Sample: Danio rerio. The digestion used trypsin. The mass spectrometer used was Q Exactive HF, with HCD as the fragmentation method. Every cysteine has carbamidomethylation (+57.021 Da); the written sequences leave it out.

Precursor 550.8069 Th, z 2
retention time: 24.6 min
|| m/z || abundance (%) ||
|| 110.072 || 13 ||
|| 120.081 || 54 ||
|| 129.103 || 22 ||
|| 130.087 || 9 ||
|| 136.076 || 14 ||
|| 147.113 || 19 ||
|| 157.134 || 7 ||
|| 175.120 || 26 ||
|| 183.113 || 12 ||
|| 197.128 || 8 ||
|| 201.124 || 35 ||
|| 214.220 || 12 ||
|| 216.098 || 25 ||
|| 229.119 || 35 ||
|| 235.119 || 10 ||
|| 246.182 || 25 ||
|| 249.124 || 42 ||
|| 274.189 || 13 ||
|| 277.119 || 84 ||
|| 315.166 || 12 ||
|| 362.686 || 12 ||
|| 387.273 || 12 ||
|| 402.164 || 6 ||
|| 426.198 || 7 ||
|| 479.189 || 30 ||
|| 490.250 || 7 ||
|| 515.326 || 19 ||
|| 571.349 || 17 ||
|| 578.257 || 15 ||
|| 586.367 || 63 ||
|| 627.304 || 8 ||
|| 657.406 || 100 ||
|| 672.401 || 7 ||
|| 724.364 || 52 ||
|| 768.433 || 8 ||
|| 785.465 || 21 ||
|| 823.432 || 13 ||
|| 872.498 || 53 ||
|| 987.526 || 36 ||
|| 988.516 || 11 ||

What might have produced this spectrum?
LDSQAAQLVR [secure, 99%]

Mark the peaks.
y1 175.120
a2 201.124
int. SQ 216.098
b2 229.119
y2 274.189
y3 387.273
int. DSQA 402.164
b4-18 426.198
y5 586.367
y6 657.406
y7-17 768.433
y7 785.465
y8 872.498
y9 987.526